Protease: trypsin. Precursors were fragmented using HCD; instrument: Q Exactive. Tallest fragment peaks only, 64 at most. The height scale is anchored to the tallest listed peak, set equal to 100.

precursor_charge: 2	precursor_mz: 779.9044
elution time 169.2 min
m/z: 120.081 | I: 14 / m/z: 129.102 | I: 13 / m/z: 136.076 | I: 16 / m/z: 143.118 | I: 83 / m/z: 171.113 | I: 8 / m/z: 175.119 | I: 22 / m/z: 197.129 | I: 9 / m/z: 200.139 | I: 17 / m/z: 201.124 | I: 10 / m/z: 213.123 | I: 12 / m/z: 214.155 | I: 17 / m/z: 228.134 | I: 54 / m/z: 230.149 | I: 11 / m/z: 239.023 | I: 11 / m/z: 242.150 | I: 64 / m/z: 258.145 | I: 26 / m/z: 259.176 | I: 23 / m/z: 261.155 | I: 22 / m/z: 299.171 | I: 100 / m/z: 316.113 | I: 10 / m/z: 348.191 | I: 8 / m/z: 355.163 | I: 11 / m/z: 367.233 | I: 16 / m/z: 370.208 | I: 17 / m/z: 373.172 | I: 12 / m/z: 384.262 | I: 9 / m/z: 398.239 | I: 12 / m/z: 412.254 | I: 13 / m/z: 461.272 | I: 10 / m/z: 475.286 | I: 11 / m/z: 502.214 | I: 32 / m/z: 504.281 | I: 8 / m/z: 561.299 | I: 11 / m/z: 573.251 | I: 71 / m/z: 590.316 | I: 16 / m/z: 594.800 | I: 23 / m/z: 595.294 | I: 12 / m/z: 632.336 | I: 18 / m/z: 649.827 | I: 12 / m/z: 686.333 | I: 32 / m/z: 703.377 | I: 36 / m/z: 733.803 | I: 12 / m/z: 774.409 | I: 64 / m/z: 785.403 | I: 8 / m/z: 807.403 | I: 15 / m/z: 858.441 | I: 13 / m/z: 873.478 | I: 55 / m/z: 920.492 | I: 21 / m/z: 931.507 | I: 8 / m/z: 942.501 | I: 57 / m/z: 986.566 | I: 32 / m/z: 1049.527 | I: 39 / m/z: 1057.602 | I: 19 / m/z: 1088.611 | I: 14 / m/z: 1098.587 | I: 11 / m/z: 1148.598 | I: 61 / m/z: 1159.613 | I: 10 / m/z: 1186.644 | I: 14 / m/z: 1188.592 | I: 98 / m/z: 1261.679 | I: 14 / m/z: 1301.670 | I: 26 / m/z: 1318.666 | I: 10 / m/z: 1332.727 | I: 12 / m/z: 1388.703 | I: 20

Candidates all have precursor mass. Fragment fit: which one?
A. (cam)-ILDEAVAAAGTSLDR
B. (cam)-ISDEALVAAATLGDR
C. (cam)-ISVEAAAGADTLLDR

B, which is (cam)-ISDEALVAAATLGDR. Ion types: b and y; matched: 3 for A, 18 for B and 5 for C.

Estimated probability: 85%
Peak annotations: 143.12 (a1), 171.11 (b1), 175.12 (y1), 230.15 (a2), 242.15 (internal VAA), 258.15 (b2), 316.11 (internal DEA), 355.16 (b3-H2O), 373.17 (b3), 502.21 (b4), 561.30 (y5), 573.25 (b5), 632.34 (y6), 686.33 (b6), 703.38 (y7), 774.41 (y8), 785.40 (b7), 873.48 (y9), 986.57 (y10), 1057.60 (y11), 1186.64 (y12), 1301.67 (y13), 1388.70 (y14)